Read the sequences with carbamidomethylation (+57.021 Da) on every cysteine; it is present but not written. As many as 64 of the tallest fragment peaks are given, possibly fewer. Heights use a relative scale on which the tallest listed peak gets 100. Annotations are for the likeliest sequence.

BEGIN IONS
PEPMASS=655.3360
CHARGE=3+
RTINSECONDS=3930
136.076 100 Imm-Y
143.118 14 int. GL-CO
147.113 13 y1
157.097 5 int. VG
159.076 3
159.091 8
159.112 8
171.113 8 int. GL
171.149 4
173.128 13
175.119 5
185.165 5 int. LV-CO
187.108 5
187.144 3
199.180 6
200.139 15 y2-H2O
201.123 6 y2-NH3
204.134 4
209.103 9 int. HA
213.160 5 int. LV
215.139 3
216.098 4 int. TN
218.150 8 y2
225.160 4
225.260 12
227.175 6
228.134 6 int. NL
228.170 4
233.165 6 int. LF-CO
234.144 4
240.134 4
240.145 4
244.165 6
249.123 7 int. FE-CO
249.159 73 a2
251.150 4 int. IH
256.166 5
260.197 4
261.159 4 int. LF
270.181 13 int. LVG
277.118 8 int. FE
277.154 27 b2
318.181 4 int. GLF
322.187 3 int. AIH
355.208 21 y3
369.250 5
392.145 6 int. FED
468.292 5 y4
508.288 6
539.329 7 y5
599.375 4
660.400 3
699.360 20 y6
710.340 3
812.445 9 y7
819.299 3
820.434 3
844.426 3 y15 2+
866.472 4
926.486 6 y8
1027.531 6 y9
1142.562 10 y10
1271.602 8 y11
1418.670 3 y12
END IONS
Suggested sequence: YLVGLFEDTNLCAIHAK (almost certain)
Explained intensity: 75%; Cleavages seen: 13 of 16; Precursor neutral mass: 1962.986 Da; Order not shown by the fragments: Y1-L2, V3-L5

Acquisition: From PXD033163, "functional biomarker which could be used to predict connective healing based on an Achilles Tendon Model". Sampled organism(s): Homo sapiens. Recorded for this sample: material: Achilles tendon biopsy; clinical group: acute Achilles tendon rupture; method: C18 nanoLC, Q Exactive HF, data-dependent HCD. Digestion of the proteins employed trypsin. Dissociation method: HCD.